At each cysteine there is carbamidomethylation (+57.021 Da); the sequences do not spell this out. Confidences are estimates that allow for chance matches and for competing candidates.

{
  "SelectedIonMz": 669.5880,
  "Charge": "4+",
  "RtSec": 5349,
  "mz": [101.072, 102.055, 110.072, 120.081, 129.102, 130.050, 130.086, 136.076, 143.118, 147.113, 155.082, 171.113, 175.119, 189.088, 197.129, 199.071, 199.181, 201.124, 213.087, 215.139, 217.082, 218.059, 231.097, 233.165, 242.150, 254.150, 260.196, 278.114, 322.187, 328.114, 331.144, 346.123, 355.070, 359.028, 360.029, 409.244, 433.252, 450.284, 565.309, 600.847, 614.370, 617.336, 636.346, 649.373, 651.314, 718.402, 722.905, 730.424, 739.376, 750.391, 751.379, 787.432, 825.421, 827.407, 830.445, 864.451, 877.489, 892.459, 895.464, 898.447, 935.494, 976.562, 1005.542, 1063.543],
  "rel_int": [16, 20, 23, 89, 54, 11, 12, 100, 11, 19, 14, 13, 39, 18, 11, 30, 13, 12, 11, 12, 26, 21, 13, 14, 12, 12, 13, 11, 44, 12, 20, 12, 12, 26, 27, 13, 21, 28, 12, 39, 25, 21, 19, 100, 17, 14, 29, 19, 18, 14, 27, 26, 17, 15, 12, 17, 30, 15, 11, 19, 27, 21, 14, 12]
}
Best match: KYNYVAM[+15.9949]DTEFPGVVARPIGEFR (confidence 0.90)
Modifications: oxidation on M7 | Precursor error: +0.6 ppm | Bonds covered: 8 of 22 | Protein match: CCR4-NOT transcription complex subunit 7 (CNOT7, Q9UIV1) | Residues: 33-55 | Protein's organism: Homo sapiens | Measured neutral mass: 2674.323 Da
Ion assignments:
102.055 → imm. E
120.081 → imm. F
136.076 → imm. Y
175.119 → y1
254.150 → int. PGV
322.187 → y2
328.114 → int. DTE-H2O
346.123 → int. DTE
433.252 → y12³⁺
600.847 → y11²⁺
649.373 → y12²⁺
651.314 → b5-NH3
722.905 → y13²⁺
739.376 → b6
787.432 → y14²⁺
895.464 → y16²⁺

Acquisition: The sample is from Homo sapiens. Recorded for this sample: material: purified centrosomes; extract: centrosome fraction; method: nanoLC-MS/MS, Q Exactive. The protease here was trypsin. Which fragmentation method? HCD.